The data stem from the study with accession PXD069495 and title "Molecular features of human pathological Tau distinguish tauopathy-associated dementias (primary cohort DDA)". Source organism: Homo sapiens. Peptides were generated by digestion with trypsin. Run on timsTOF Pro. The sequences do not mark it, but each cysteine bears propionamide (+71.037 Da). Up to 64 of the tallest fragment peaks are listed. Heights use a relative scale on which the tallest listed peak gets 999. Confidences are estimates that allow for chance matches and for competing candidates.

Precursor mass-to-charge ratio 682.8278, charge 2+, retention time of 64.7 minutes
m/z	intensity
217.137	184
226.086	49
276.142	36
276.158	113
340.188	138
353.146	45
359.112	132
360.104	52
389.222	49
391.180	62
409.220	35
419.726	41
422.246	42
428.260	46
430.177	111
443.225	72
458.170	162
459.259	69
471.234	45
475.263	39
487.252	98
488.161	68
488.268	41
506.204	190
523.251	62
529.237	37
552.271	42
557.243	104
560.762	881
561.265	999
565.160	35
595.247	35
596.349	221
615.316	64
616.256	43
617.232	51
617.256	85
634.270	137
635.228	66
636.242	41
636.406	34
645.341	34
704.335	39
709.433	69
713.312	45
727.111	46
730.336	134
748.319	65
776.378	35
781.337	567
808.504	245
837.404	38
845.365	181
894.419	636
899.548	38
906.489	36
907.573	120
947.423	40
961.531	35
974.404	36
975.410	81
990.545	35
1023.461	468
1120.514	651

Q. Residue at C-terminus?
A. That is lysine (K).

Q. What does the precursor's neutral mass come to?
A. 1363.641 Da, i.e. (m/z − 1.00728) × 2.

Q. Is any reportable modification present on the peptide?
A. Nope.

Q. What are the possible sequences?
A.
1. MLPELFQDDEK: very strong

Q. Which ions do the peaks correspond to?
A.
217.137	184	a2
226.086	49	none
276.142	36	none
276.158	113	y2
340.188	138	int(LPE)
353.146	45	none
359.112	132	none
360.104	52	int(DDE)
389.222	49	none
391.180	62	y3
409.220	35	none
419.726	41	none
422.246	42	none
428.260	46	none
430.177	111	none
443.225	72	none
458.170	162	none
459.259	69	none
471.234	45	b4
475.263	39	none
487.252	98	int(PELF)
488.161	68	int(QDDE)
488.268	41	none
506.204	190	y4
523.251	62	none
529.237	37	none
552.271	42	none
557.243	104	none
560.762	881	y9 2+
561.265	999	y9 2+ 13C
565.160	35	none
595.247	35	none
596.349	221	none
615.316	64	int(PELFQ)
616.256	43	y5-H2O
617.232	51	y5-NH3
617.256	85	none
634.270	137	y5
635.228	66	none
636.242	41	none
636.406	34	none
645.341	34	none
704.335	39	none
709.433	69	none
713.312	45	none
727.111	46	none
730.336	134	int(PELFQD)
748.319	65	none
776.378	35	none
781.337	567	y6
808.504	245	none
837.404	38	none
845.365	181	none
894.419	636	y7
899.548	38	none
906.489	36	none
907.573	120	none
947.423	40	none
961.531	35	none
974.404	36	none
975.410	81	none
990.545	35	none
1023.461	468	y8
1120.514	651	y9